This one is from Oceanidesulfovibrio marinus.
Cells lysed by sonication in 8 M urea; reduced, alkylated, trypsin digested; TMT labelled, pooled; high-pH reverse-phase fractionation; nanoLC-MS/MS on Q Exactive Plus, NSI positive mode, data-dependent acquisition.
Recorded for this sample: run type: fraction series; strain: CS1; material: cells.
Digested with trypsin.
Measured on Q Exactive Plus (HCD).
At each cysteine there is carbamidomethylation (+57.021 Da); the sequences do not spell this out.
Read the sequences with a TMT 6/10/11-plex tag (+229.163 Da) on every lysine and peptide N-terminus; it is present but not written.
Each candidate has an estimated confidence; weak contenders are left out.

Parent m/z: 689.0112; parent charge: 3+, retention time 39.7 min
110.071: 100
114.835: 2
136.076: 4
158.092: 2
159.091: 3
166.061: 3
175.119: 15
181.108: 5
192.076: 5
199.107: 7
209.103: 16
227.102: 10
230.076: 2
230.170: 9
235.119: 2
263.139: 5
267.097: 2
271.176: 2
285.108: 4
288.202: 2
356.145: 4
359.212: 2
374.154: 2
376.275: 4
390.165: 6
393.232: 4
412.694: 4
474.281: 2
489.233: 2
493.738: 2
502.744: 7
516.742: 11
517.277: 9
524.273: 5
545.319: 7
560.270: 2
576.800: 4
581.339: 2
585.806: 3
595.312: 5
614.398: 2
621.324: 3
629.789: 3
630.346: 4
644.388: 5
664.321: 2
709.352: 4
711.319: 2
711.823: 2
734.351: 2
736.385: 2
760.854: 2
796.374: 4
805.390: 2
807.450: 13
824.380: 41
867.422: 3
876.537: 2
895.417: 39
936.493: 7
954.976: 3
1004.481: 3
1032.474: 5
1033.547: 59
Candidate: YMANDAHPEYVAWLR
Confidence: secure
Modified residues: only the fixed ones
Molecular formula: C92[13C]4H138N23[15N]O25S
Share of listed intensity explained: 88%
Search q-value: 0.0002
Fragment annotation:
m/z 110.07: H immonium
m/z 136.08: Y immonium
m/z 158.09: y1-NH3
m/z 159.09: W immonium
m/z 175.12: y1
m/z 181.11: internal AH-CO
m/z 199.11: internal PE-CO
m/z 209.10: internal AH
m/z 227.10: internal PE
m/z 230.08: internal ND
m/z 230.17: cleaved tag
m/z 235.12: internal HP
m/z 263.14: internal YV
m/z 271.18: y2-NH3
m/z 288.20: y2
m/z 390.17: internal PEY
m/z 393.23: b1
m/z 474.28: y3
m/z 489.23: internal PEYV
m/z 516.74: b7^2
m/z 517.28: y8^2
m/z 524.27: b2
m/z 545.32: y4
m/z 560.27: internal PEYVA
m/z 576.80: y9-H2O^2
m/z 585.81: y9^2
m/z 595.31: b3
m/z 621.32: y10^2
m/z 629.79: b9^2
m/z 644.39: y5
m/z 709.35: b4
m/z 711.32: b10^2
m/z 711.82: b10^2 iso1
m/z 760.85: b11^2
m/z 796.37: b12^2
m/z 807.45: y6
m/z 824.38: b5
m/z 867.42: a6
m/z 895.42: b6
m/z 936.49: y7
m/z 1004.48: a7
m/z 1032.47: b7
m/z 1033.55: y8